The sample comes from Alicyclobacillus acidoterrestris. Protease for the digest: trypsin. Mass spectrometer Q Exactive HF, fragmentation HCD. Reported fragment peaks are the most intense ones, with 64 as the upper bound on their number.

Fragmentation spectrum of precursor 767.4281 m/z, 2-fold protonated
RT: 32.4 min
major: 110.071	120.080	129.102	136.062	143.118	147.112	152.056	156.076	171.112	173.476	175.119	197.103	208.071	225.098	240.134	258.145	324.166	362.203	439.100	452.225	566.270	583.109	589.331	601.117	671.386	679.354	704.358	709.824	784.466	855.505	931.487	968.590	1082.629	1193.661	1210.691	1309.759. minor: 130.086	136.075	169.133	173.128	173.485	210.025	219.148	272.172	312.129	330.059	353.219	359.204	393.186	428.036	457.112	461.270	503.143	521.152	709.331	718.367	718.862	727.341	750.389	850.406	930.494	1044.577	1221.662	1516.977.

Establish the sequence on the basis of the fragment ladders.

The precursor m/z of 767.4281 at charge 2+ translates to a neutral mass of 1532.842 Da.

The y series goes from the C-terminus, and its starting value is water plus a proton (19.018):
y1 175.119: +156.101 = R
y2 272.172: +97.053 = P
y3 359.204: +87.032 = S
y 671.386: +312.182 = a gap of unknown composition
y 784.466: +113.080 = L/I
y 855.505: +71.039 = A
y 968.590: +113.085 = L/I
y 1082.629: +114.039 = N
y 1210.691: +128.062 = Q
y 1309.759: +99.068 = V
From the end of the y ladder to the whole peptide (MH+): 224.09 = a gap consistent with H + S

b series from the N-terminal end, starting value H+ (1.007):
b2 225.098: +224.091 = a gap consistent with H + S
b3 324.166: +99.068 = V
b4 452.225: +128.059 = Q
b5 566.270: +114.045 = N
b6 679.354: +113.084 = L/I
b7 750.389: +71.035 = A

Partial sequence: [gap 224.091]VQNLAL[gap 312.182]SPR. Mass does not tell L from I, so L stands for either.

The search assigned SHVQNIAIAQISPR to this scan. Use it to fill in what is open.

Gap 224.091 -> SH (224.091)
Gap 312.182 -> AQI (312.180)
The whole peptide comes to 1532.842 Da, against 1532.842 measured.

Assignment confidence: very high
Fragment annotation: y1 +R (175.119), y2 +P (272.172), y3 +S (359.204), y6 +AQI (671.386), y7 +I (784.466), y8 +A (855.505), y9 +I (968.590), y10 +N (1082.629), y11 +Q (1210.691), y12 +V (1309.759), b2 +SH (225.098), b3 +V (324.166), b4 +Q (452.225), b5 +N (566.270), b6 +I (679.354), b7 +A (750.389), y11-NH3 (1193.661), a2 (197.103), imm H (110.071)